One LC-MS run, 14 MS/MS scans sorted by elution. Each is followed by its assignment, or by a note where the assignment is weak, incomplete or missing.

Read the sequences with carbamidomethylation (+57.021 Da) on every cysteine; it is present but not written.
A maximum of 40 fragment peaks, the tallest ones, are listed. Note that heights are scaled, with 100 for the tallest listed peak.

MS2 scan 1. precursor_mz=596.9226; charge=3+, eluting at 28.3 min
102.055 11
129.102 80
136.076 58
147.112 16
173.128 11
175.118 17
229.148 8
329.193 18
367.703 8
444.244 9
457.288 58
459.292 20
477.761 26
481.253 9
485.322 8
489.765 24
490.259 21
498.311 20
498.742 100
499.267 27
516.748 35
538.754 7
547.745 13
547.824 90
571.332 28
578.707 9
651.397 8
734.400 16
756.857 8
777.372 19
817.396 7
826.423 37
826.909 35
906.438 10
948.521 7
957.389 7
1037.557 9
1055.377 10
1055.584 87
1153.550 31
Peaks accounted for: 147.112: y1, 457.288: y4, 229.148: y4^2, 571.332: y5, 734.400: y6, 367.703: y6^2, 906.438: y8, 1055.377: b10, 129.102: y1-18, 957.389: b10-98, 102.055: immonium E, 136.076: immonium Y
ID: KAS(+79.97)GSENEGDYNPGRK (prob. 60%); or KASGS(+79.97)ENEGDYNPGRK (prob. 30%)
The fragments leave the site open.
Protein: DNA topoisomerase 2-beta (TOP2B, Q02880) | Protein's organism: Homo sapiens

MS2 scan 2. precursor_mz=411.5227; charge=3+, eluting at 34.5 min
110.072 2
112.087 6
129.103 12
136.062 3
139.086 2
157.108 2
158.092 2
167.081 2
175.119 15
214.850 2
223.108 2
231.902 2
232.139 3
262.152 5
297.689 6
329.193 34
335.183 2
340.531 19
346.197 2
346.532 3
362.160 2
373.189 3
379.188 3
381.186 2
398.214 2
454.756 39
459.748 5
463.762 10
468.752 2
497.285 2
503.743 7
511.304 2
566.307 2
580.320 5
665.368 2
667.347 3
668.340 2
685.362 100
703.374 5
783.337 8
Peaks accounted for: 175.119: y1, 232.139: y2, 329.193: y3, 157.108: y1-18, 158.092: y1-17, 398.214: y4-98, 497.285: y5-98, 503.743: y9-98^2, 112.087: immonium R-17
ID: KSRVS(+79.97)VS(+79.97)PGR (prob. 50%); or KS(+79.97)RVSVS(+79.97)PGR (prob. 45%)
The fragments leave the site open.
Protein: Serine/arginine repetitive matrix protein 1 (SRRM1, Q8IYB3) | Protein's organism: Homo sapiens

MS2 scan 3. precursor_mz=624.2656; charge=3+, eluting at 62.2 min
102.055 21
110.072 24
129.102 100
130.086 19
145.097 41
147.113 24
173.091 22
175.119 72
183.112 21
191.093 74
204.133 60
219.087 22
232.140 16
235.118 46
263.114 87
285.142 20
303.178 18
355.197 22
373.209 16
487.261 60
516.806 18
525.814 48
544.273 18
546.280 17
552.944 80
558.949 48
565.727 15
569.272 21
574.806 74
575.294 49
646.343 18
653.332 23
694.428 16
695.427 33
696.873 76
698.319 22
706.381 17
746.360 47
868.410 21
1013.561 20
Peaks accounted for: 175.119: y1, 303.178: y2, 569.272: y4, 285.142: y4^2, 698.319: y5, 868.410: y7, 102.055: immonium E, 110.072: immonium H
ID: RPASVS(+79.97)S(+79.97)SAAVEHEQR (prob. 25%); or RPAS(+79.97)VS(+79.97)SSAAVEHEQR (prob. 15%); or RPAS(+79.97)VSS(+79.97)SAAVEHEQR (prob. 15%); or RPASVSS(+79.97)S(+79.97)AAVEHEQR (prob. 15%)
The fragments leave the site open.

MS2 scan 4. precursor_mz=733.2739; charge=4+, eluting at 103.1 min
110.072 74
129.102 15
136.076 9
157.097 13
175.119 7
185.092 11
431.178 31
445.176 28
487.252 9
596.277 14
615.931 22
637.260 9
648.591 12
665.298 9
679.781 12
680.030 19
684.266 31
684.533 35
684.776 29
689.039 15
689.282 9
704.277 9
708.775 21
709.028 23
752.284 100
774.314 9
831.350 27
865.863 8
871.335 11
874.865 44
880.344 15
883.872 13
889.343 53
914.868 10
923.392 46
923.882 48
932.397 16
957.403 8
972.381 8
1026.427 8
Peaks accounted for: 175.119: y1, 596.277: y5, 637.260: b5, 752.284: b6, 889.343: b7, 445.176: b7^2, 665.298: y6-98, 957.403: y8-98, 880.344: y15-98^2, 972.381: y17-98^2, 871.335: b7-18, 708.775: precursor-98^4, 157.097: int(PS-28), 185.092: int(PS), 110.072: immonium H, 136.076: immonium Y, 709.028: precursor-98^4+i
ID: DRDYSDHPSGGSYRDS(+79.97)YES(+79.97)YGNSR (prob. 35%); or DRDYSDHPSGGS(+79.97)YRDSYES(+79.97)YGNSR (prob. 25%); or DRDYSDHPSGGSY(+79.97)RDSYES(+79.97)YGNSR (prob. 15%); or DRDYSDHPSGGSYRDSY(+79.97)ES(+79.97)YGNSR (prob. 5%)
The fragments leave the site open.

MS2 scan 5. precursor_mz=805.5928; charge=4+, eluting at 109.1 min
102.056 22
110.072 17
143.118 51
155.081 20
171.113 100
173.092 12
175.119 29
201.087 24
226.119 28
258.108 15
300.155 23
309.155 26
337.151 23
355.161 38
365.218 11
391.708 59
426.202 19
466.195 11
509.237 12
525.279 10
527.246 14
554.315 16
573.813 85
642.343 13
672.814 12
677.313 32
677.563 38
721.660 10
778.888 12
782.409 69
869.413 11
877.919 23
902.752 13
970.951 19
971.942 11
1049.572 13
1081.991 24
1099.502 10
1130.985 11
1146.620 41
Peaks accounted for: 175.119: y1, 554.315: y4, 782.409: y6, 391.708: y6^2, 1049.572: y9, 1146.620: y10, 573.813: y10^2, 642.343: y11^2, 778.888: y14^2, 171.113: b2, 300.155: b3, 877.919: y16-98^2, 970.951: y18-98^2, 143.118: a2, 155.081: int(PG), 173.092: int(AT), 201.087: int(AE), 226.119: int(PGA), 258.108: int(GAE), 355.161: int(AEPG), 365.218: int(PPAV), 527.246: int(PGAEAT), 102.056: immonium E, 110.072: immonium H
ID: VAEPGAEATS(+79.97)STGEES(+79.97)GSEHPPAVPMHNKR (prob. 30%); or VAEPGAEATSS(+79.97)TGEES(+79.97)GSEHPPAVPMHNKR (prob. 20%); or VAEPGAEAT(+79.97)SSTGEES(+79.97)GSEHPPAVPMHNKR (prob. 15%); or VAEPGAEATSST(+79.97)GEES(+79.97)GSEHPPAVPMHNKR (prob. 10%)
The fragments leave the site open.
Protein: Ribosomal RNA processing protein 1 homolog B (RRP1B, Q14684) | Protein's organism: Homo sapiens

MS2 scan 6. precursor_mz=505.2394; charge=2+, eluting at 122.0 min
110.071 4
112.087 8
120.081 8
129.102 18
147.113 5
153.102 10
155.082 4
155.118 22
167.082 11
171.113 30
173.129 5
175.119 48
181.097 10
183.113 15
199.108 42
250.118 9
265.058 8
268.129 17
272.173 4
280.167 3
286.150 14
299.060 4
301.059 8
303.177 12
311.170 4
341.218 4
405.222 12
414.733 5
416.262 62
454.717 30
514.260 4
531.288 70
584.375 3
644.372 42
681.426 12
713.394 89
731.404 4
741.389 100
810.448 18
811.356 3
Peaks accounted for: 175.119: y1, 303.177: y2, 416.262: y3, 531.288: y4, 644.372: y5, 454.717: y7^2, 199.108: b2, 286.150: y2-17, 514.260: y4-17, 713.394: y6-98, 810.448: y7-98, 181.097: b2-18, 268.129: b3-98, 171.113: a2, 265.058: int(PS(+79.97)), 112.087: immonium R-17
ID: TPS(+79.97)IDLQR (prob. 85%); or T(+79.97)PSIDLQR (prob. 15%)
The fragments leave the site open.
Modified residues: phosphorylation on S3 | Precursor mass error: +0.1 ppm | Share of listed intensity explained: 64% | Bonds covered: 7 of 7 | Protein: C-myc promoter-binding protein (DENND4A, Q7Z401) | Protein's organism: Homo sapiens | Residues the ladder does not order: none

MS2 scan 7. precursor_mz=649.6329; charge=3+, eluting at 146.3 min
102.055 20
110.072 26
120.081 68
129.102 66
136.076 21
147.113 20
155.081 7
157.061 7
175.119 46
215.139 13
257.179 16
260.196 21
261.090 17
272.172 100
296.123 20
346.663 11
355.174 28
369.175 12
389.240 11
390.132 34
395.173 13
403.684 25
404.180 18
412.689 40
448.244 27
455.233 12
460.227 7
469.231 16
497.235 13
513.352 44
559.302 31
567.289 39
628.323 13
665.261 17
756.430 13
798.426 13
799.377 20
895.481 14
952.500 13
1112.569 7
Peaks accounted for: 175.119: y1, 272.172: y2, 665.261: y5, 369.175: b6^2, 412.689: b7^2, 469.231: b8^2, 567.289: y5-98, 799.377: y7-98, 1112.569: y10-98, 403.684: b7-18^2, 404.180: b7-17^2, 460.227: b8-18^2, 102.055: immonium E, 110.072: immonium H
ID: KMENPHSLLTMPDT(+79.97)PR (prob. 90%)
Modified residues: phosphorylation on T14 | Precursor mass error: -1.2 ppm | Share of listed intensity explained: 41% | Bonds covered: 6 of 15 | Protein: SLAM family member 7 (SLAMF7, Q9NQ25) | Protein's organism: Homo sapiens | Residues the ladder does not order: K1-H6, L9-M11, P12-T14

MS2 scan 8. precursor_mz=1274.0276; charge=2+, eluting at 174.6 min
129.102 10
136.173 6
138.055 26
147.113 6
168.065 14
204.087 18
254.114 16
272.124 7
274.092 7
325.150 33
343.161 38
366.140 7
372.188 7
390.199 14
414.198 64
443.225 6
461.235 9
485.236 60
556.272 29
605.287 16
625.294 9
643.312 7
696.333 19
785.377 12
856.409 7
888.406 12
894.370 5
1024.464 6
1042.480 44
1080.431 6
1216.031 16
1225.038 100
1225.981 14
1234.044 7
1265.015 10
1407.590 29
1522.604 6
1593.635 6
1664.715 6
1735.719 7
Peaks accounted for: 147.113: y1, 390.199: y4, 461.235: y5, 605.287: y7, 888.406: y10, 1042.480: y12, 372.188: b5, 443.225: b6, 894.370: b11, 129.102: y1-18, 1024.464: y12-18, 1407.590: b18-98, 1225.038: precursor-98^2, 1265.015: precursor-18^2
ID: AASAAAAS(+79.97)AAAASAASGS(+79.97)PGPGEGSAGGEK (prob. 60%); or AASAAAAS(+79.97)AAAASAAS(+79.97)GSPGPGEGSAGGEK (prob. 15%)
The fragments leave the site open.

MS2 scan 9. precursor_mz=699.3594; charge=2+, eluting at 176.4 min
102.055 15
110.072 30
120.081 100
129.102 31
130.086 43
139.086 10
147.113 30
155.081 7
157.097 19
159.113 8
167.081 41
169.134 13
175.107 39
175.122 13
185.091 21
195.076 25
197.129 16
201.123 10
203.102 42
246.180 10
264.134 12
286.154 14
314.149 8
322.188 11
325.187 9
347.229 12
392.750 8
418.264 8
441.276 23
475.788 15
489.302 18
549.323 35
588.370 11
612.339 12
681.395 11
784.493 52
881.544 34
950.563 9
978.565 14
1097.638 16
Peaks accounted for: 147.113: y1, 246.180: y2, 347.229: y3, 418.264: y4, 489.302: y5, 588.370: y6, 784.493: y8, 392.750: y8^2, 881.544: y9, 441.276: y9^2, 203.102: b2, 129.102: y1-18, 130.086: y1-17, 950.563: y10-98, 475.788: y10-98^2, 1097.638: y11-98, 549.323: y11-98^2, 185.091: b2-18, 175.107: a2, 169.134: int(PV-28), 197.129: int(PV), 201.123: int(TV), 120.081: immonium F
ID: TTFS(+79.97)PPVVAATVK (prob. 99%)
Modified residues: phosphorylation on S4 | Precursor mass error: +2.8 ppm | Share of listed intensity explained: 70% | Bonds covered: 9 of 12 | Protein: Rap1 GTPase-activating protein 2 (RAP1GAP2, Q684P5) | Protein's organism: Homo sapiens | Residues the ladder does not order: F3-S4, P6-V7

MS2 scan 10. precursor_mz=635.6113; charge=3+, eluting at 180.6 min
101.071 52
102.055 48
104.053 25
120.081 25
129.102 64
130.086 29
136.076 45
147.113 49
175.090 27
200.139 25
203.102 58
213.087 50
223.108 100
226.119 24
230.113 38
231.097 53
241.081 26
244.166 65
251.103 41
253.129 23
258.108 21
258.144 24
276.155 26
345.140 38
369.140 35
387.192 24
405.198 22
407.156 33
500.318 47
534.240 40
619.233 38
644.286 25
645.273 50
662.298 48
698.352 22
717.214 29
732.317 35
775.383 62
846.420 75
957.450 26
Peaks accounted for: 147.113: y1, 276.155: y2, 405.198: y3, 203.102: y3^2, 534.240: y4, 662.298: y5, 775.383: y6, 846.420: y7, 251.103: b2, 717.214: b6, 129.102: y1-18, 130.086: y1-17, 258.144: y2-18, 644.286: y5-18, 645.273: y5-17, 957.450: y8-17, 407.156: b4-98, 619.233: b6-98, 732.317: b7-98, 223.108: a2, 213.087: int(PD), 230.113: int(TQ), 258.108: int(QE), 101.071: immonium Q, 102.055: immonium E, 136.076: immonium Y
ID: SYSS(+79.97)PDITQAIQEEEK (prob. 80%); or SYS(+79.97)SPDITQAIQEEEK (prob. 15%)
The fragments leave the site open.
Protein: Ubiquitin carboxyl-terminal hydrolase 8 (USP8, P40818) | Protein's organism: Homo sapiens

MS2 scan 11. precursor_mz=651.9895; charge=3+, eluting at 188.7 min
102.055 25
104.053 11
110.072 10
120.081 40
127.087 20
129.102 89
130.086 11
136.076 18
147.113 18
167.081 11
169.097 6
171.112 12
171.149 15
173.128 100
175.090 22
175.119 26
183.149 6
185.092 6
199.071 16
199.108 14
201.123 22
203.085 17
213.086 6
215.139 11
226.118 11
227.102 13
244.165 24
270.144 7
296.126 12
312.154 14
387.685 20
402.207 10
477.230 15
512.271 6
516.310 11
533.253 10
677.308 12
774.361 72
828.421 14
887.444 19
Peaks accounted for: 147.113: y1, 477.230: y4, 677.308: y6, 774.361: y7, 387.685: y7^2, 887.444: y8, 201.123: b2, 129.102: y1-18, 130.086: y1-17, 828.421: y15-98^2, 270.144: b3-98, 512.271: b5-98, 173.128: a2, 102.055: immonium E
ID: SLS(+79.97)ELESLKLPAESNEK (prob. 70%); or SLSELES(+79.97)LKLPAESNEK (prob. 20%)
The fragments leave the site open.
Protein: Oxysterol-binding protein 1 (OSBP, P22059) | Protein's organism: Homo sapiens

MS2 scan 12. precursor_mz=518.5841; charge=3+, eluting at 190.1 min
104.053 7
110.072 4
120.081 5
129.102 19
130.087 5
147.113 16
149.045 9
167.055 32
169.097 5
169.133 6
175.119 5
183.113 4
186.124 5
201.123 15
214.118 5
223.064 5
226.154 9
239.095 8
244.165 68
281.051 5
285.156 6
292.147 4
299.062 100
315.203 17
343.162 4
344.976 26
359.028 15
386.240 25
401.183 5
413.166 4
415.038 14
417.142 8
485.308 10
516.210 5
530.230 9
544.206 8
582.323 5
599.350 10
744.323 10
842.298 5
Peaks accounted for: 147.113: y1, 244.165: y2, 315.203: y3, 386.240: y4, 485.308: y5, 599.350: y6, 201.123: b2, 842.298: b7, 129.102: y1-18, 130.087: y1-17, 226.154: y2-18, 582.323: y6-17, 183.113: b2-18, 401.183: b4-98, 530.230: b5-98, 744.323: b7-98, 169.097: int(AP), 186.124: int(NV-28), 214.118: int(NV), 285.156: int(NVA), 343.162: int(DLN), 104.053: immonium M
ID: ISMS(+79.97)EVDLNVAAPK (prob. 90%); or IS(+79.97)MSEVDLNVAAPK (prob. 5%)
The fragments leave the site open.
Modified residues: phosphorylation on S4 | Precursor mass error: +6.2 ppm | Share of listed intensity explained: 50% | Bonds covered: 8 of 13 | Protein: Neuroblast differentiation-associated protein AHNAK (AHNAK, Q09666) | Protein's organism: Homo sapiens | Residues the ladder does not order: I1-S2, M3-D7

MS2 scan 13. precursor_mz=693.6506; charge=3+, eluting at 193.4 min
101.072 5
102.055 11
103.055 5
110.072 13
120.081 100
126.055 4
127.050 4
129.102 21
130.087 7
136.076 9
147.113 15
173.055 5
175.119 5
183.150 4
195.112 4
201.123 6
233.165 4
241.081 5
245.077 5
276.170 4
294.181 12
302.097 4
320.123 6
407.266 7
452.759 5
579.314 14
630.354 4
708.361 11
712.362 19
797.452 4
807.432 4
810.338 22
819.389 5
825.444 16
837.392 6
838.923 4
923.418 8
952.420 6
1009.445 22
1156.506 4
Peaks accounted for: 147.113: y1, 294.181: y2, 407.266: y3, 579.314: y5, 708.361: y6, 837.392: y7, 952.420: y8, 1009.445: y9, 1156.506: y10, 810.338: b7, 923.418: b8, 129.102: y1-18, 130.087: y1-17, 276.170: y2-18, 819.389: y7-18, 712.362: b7-98, 825.444: b8-98, 173.055: int(GD), 245.077: int(DE), 302.097: int(GDE), 320.123: int(FGD), 101.072: immonium Q, 102.055: immonium E, 120.081: immonium F
ID: KVQS(+79.97)TADIFGDEEGDLFK (prob. 60%); or KVQST(+79.97)ADIFGDEEGDLFK (prob. 35%)
The fragments leave the site open.

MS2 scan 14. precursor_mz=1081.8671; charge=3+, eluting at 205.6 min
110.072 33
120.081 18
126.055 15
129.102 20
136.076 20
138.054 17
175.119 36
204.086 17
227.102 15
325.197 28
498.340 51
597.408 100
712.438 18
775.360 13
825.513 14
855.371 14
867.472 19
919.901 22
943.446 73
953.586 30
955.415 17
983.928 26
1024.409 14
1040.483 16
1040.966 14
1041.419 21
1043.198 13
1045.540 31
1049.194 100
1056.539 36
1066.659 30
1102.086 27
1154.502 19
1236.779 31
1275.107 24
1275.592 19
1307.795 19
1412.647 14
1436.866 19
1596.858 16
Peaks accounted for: 175.119: y1, 498.340: y4, 597.408: y5, 712.438: y6, 825.513: y7, 953.586: y8, 1066.659: y9, 1236.779: y11, 1307.795: y12, 1436.866: y13, 1596.858: y14, 867.472: y15^2, 1045.540: y19^2, 1102.086: y20^2, 1041.419: b9, 1154.502: b10, 120.081: b2-17^2, 325.197: b3-98, 943.446: b9-98, 1024.409: b9-17, 1056.539: b10-98, 1412.647: b14-98, 775.360: b15-98^2, 855.371: b16-98^2, 919.901: b17-98^2, 955.415: b18-98^2, 983.928: b19-98^2, 1040.483: b20-98^2, 1275.107: b24-98^2, 1049.194: precursor-98^3, 110.072: immonium H
ID: RVS(+79.97)SSSELDLPSGDHCEAGLLQLDVPLLR (prob. 40%); or RVSSSS(+79.97)ELDLPSGDHCEAGLLQLDVPLLR (prob. 20%); or RVSS(+79.97)SSELDLPSGDHCEAGLLQLDVPLLR (prob. 20%); or RVSSS(+79.97)SELDLPSGDHCEAGLLQLDVPLLR (prob. 20%)
The fragments leave the site open.
Protein: Unconventional myosin-XVIIIa (MYO18A, Q92614) | Protein's organism: Homo sapiens

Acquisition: Organism of origin: Homo sapiens. Experimental condition: health: multiple myeloma; strain: AMO-1; extract: phosphopeptide enrichment (Fe3+-IMAC). The digestion used trypsin. How were the spectra acquired? On Q Exactive Plus, using HCD.